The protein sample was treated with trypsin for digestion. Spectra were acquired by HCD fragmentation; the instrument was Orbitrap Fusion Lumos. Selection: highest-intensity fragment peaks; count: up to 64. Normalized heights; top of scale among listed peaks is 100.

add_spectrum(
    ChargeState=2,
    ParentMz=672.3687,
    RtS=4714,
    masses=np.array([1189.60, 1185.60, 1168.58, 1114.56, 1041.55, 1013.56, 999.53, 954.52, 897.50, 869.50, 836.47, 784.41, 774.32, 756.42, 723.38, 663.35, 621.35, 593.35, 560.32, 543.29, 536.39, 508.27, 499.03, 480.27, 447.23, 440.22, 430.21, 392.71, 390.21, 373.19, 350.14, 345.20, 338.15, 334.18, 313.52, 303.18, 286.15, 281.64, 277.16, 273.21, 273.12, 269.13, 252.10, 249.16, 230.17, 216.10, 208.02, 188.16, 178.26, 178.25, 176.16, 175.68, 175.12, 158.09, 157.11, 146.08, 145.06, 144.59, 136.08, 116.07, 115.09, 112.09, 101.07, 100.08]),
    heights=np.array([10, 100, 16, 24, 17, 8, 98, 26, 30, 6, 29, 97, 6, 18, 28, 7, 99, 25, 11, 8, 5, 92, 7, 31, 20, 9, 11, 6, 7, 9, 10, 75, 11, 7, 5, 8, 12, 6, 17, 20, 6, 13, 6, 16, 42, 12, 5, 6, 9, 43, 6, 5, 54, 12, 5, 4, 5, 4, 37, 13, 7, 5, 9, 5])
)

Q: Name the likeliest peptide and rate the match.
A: [+229.1629]-DYIYLGSQR
Match confidence: 99%

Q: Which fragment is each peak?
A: imm Q (101.07) | imm R-NH3 (112.09) | imm Y (136.08) | internal GS (145.06) | y1-H2O (157.11) | y1-NH3 (158.09) | y1 (175.12) | internal SQ (216.10) | intact tag (230.17) | internal YI-CO (249.16) | internal GSQ (273.12) | internal YI (277.16) | y2-NH3 (286.15) | y2 (303.18) | internal YLG (334.18) | b1 (345.20) | y3-NH3 (373.19) | y3 (390.21) | y4-NH3 (430.21) | internal YIY (440.22) | y4 (447.23) | a2 (480.27) | b2 (508.27) | y5-NH3 (543.29) | y5 (560.32) | a3 (593.35) | b3 (621.35) | y6 (723.38) | a4 (756.42) | b4 (784.41) | y7 (836.47) | a5 (869.50) | b5 (897.50) | b6 (954.52) | y8 (999.53) | a7 (1013.56) | b7 (1041.55)

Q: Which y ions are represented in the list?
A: y1, y2, y3, y4, y5, y6, y7 and y8.

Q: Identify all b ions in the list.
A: b1, b2, b3, b4, b5, b6 and b7.

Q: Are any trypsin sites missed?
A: It has none.

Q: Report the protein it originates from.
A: Transcriptional regulator, Crp/Fnr family (Dhaf_0687, B8FVW5), residues 22 to 30.